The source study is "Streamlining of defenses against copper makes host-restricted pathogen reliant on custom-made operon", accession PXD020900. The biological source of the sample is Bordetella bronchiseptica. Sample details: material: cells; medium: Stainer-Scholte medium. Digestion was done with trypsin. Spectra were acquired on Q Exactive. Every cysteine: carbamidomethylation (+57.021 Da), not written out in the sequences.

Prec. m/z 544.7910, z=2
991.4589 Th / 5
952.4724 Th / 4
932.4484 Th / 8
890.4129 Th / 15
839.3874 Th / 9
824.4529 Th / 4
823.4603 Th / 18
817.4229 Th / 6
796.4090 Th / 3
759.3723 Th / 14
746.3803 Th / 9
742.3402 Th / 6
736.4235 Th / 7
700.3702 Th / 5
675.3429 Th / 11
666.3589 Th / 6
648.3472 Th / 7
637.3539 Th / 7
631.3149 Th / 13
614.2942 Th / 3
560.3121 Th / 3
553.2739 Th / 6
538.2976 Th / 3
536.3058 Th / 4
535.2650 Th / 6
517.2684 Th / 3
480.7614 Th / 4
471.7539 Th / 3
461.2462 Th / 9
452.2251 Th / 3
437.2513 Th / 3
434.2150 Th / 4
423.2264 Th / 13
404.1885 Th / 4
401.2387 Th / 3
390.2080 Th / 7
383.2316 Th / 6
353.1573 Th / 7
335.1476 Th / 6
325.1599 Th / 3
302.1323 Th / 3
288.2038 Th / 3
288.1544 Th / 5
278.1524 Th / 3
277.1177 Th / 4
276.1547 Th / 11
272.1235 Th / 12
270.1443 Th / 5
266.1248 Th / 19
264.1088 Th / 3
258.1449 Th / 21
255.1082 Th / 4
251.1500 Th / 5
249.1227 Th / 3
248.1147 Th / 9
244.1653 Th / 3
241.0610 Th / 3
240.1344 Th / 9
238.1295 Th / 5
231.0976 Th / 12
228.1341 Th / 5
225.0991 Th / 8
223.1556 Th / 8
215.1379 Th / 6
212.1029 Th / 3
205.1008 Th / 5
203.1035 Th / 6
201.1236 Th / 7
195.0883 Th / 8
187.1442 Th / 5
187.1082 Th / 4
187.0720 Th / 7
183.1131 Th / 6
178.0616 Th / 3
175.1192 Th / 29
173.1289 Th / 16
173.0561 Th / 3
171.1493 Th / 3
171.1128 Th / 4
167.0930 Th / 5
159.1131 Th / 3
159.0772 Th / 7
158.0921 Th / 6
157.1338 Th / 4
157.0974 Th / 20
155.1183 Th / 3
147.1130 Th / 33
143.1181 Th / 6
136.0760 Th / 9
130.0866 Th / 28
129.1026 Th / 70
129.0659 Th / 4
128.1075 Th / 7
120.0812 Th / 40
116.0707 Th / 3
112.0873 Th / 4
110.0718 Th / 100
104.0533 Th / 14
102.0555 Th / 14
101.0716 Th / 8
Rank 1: AGHSVTLFEK
Confidence: very high, 99%
Formula: C49H77N13O15
Calculated mass: 1087.5662 Da
Precursor error: +1.1 ppm
Matched intensity: 57%
Bond coverage: 8 of 9
Species: Bordetella bronchiseptica
Measured neutral mass: 1087.567 Da
Fragment ions: 147.1130 [y1], 276.1547 [y2], 423.2264 [y3], 536.3058 [y4], 637.3539 [y5], 736.4235 [y6], 823.4603 [y7], 480.7614 [y8 2+], 129.0659 [b2], 266.1248 [b3], 353.1573 [b4], 452.2251 [b5], 553.2739 [b6], 666.3589 [b7], 129.1026 [y1-H2O], 130.0866 [y1-NH3], 258.1449 [y2-H2O], 471.7539 [y8-H2O 2+], 248.1147 [b3-H2O], 335.1476 [b4-H2O], 434.2150 [b5-H2O], 535.2650 [b6-H2O], 648.3472 [b7-H2O], 101.0716 [a2], 238.1295 [a3], 325.1599 [a4], 159.1131 [internal SV-CO], 167.0930 [internal GH-CO], 187.1082 [internal SV], 187.1442 [internal TL-CO], 195.0883 [internal GH], 215.1379 [internal TL], 225.0991 [internal HS], 249.1227 [internal FE-CO], 270.1443 [internal SVT-H2O], 277.1177 [internal FE], 288.1544 [internal SVT], 401.2387 [internal SVTL], 102.0555 [Imm-E], 110.0718 [Imm-H], 120.0812 [Imm-F]
Apparently also in the isolation window: VTMQNLNDR (2+), giving 175.1192 [y1], 201.1236 [b2], 404.1885 [y3], 631.3149 [y5], 759.3723 [y6], 890.4129 [y7], 991.4589 [y8]